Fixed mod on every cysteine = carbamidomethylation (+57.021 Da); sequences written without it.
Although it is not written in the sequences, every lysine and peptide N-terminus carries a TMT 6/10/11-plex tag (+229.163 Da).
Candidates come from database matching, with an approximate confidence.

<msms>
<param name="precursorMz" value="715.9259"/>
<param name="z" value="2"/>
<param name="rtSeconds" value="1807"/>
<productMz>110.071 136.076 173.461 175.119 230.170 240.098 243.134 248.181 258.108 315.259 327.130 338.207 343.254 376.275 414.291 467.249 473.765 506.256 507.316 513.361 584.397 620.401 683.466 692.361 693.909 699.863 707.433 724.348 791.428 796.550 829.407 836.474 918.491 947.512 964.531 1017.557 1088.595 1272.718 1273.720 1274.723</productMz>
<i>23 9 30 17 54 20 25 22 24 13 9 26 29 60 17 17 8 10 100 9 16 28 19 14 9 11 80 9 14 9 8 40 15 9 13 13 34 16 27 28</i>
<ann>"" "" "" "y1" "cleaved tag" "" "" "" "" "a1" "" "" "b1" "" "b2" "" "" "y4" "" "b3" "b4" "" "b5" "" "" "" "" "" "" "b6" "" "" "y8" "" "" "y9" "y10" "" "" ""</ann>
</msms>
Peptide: IAVAVLEETTR [99%]
Modified residues: only the fixed ones
Formula: C60[13C]4H112N15[15N]O20
Mass error: +2.0 ppm
Intensity explained: 27%

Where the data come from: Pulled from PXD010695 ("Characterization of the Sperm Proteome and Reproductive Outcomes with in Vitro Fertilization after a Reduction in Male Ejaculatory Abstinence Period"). Organism(s): Homo sapiens. Sample details: material: sperm from semen; clinical group: normal. Digestion was done with trypsin. Instrument and fragmentation method: Orbitrap Fusion, HCD.